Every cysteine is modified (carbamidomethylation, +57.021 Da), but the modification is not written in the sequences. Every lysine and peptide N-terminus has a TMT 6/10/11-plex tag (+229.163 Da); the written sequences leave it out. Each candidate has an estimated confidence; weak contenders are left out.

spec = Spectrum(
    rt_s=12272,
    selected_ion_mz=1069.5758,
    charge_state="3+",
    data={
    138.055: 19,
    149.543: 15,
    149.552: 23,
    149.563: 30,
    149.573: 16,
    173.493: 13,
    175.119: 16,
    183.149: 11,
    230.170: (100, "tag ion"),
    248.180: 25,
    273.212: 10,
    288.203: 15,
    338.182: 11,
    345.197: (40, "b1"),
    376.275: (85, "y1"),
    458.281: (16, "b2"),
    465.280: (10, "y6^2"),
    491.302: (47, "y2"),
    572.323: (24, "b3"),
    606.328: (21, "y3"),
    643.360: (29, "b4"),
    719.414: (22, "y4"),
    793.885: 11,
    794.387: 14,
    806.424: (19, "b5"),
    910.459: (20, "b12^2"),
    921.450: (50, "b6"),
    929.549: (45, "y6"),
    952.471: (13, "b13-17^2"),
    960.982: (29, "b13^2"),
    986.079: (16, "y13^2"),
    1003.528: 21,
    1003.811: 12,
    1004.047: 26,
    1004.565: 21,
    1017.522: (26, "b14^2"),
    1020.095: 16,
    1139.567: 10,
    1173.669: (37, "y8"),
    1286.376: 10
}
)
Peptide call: DINAYN[+0.9840]GEEPKETLPFPIIDDK
P(correct): 99%
Elemental formula: C137[13C]12H231N28[15N]3O46 | Backbone bonds with an ion: 15 of 21

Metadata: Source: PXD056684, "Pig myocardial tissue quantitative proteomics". Sampled organism(s): Sus scrofa domesticus. Sample details: strain: Large White; material: myocardial tissue. Proteins were cut into peptides with trypsin. The instrument was Orbitrap Fusion, and the fragmentation method was HCD.